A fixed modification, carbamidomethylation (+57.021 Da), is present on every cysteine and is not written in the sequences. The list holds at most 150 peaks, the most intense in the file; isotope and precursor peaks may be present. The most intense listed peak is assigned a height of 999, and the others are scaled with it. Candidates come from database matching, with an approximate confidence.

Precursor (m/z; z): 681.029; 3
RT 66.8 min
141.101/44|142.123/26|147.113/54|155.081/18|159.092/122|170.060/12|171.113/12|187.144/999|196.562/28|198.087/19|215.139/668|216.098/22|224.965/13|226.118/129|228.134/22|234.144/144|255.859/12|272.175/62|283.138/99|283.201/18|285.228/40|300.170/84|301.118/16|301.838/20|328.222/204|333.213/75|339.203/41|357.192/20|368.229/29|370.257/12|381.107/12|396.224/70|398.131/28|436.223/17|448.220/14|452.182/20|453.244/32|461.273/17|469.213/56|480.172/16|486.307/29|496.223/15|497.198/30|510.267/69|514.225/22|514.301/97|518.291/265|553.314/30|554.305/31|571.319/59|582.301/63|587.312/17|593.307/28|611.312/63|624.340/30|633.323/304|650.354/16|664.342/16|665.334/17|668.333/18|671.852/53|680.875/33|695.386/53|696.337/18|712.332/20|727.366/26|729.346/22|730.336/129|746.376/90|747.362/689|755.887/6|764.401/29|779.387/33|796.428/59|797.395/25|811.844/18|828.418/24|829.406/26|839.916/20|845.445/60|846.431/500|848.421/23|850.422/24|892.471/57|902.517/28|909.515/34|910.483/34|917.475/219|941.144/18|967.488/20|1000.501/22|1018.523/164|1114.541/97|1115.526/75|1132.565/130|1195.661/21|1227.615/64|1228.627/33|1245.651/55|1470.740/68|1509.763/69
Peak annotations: y1 147.113, y2 234.144, y3 333.213, y4 461.273, y5 518.291, y6 633.323, y7 747.362, y8 846.431, y9 917.475, y10 1018.523, y11 1132.565, y12 1245.651, y14 1470.740, y15²⁺ 764.401, b2 215.139, b3 328.222, b4 514.301, b5 571.319, b7 796.428, b8 909.515, b11 1195.661, y7-H2O 729.346, y7-NH3 730.336, y8-H2O 828.418, y8-NH3 829.406, y10-H2O 1000.501, y11-H2O 1114.541, y11-NH3 1115.526, y12-H2O 1227.615, y14-NH3²⁺ 727.366, y15-H2O 1509.763, y15-NH3²⁺ 755.887, y16-H2O²⁺ 848.421, b5-H2O 553.314, b6-H2O 650.354, a2 187.144, a4 486.307, int. GP 155.081, int. AV 171.113, int. NT-H2O 198.087, int. NT 216.098, int. PQ 226.118, int. LN 228.134, int. LW-CO 272.175, int. GPQ 283.138, int. LW 300.170, int. PQL 339.203, int. LWG 357.192, int. GPQL 396.224, int. PQLN 453.244, immonium W 159.092, y12-H2O iso1 1228.627
Top hit: TILWGPQLNTAVNN[+0.9840]GQVSK
Assignment confidence: almost certain
Calculated monoisotopic mass: 2040.0640 Da | Source protein: Beta-glucosidase cel3A (SMACR_05638, A0A8S8ZIP8) | Location: 289-307 | Species: Sordaria macrospora | Neutral mass: 2040.065 Da

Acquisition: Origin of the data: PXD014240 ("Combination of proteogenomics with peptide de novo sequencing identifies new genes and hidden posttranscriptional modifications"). Sample from Sordaria macrospora. Experimental condition: strain: R19027 (wild type); genotype: wild type; genome: PRJNA391581; material: mycelium; time: 7 days; medium: BMM liquid medium; method: trypsin digestion, pH 8. The digestion used trypsin.